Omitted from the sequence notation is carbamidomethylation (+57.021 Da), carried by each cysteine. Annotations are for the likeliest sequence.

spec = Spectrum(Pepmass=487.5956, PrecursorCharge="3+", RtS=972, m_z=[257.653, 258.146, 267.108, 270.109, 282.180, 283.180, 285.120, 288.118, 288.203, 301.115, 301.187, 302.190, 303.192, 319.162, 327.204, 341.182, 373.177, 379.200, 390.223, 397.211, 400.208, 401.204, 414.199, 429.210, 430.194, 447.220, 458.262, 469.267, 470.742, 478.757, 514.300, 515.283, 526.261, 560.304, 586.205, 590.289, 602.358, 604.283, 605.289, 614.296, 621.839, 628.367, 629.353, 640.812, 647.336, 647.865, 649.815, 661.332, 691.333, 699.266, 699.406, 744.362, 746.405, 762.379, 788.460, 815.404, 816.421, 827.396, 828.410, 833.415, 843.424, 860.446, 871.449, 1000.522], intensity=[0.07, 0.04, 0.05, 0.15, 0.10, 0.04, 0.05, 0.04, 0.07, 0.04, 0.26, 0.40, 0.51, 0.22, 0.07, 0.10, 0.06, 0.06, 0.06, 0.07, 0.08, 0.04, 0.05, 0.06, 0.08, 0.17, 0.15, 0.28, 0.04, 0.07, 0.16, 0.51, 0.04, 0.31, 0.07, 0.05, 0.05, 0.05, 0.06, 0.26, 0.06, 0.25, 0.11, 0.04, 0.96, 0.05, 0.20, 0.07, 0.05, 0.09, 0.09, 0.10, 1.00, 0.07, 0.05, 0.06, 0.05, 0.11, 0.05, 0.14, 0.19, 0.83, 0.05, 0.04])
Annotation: y4 at 458.262, y5 at 515.283, y5++ at 258.146, y6 at 628.367, y7 at 699.406, y12++ at 621.839, b5 at 590.289, b6 at 661.332, b7 at 762.379, b8 at 833.415, b7-H2O at 744.362, b7-NH3++ at 373.177, b8-H2O at 815.404
Match: AFNKEATALGPDVK [0.99]
Modifications: none | Explained intensity: 17% | Protein: Thiol peroxidase (tpx, Q1CYA4) | Protein positions: 70-83 | Protein's organism: Myxococcus xanthus | Precursor neutral mass: 1459.765 Da

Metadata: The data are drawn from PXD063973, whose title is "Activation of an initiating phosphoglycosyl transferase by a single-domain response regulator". Taxonomy: Myxococcus xanthus DK 1622. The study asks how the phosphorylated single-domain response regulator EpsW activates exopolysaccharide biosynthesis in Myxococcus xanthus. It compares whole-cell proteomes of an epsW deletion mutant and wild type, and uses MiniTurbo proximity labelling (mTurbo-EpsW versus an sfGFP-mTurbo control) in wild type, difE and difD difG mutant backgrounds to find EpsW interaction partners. Sample details: strain: DK1622 background; material: cells. Peptides were produced with trypsin as the protease. Precursors were fragmented using HCD; instrument: Orbitrap Exploris 480.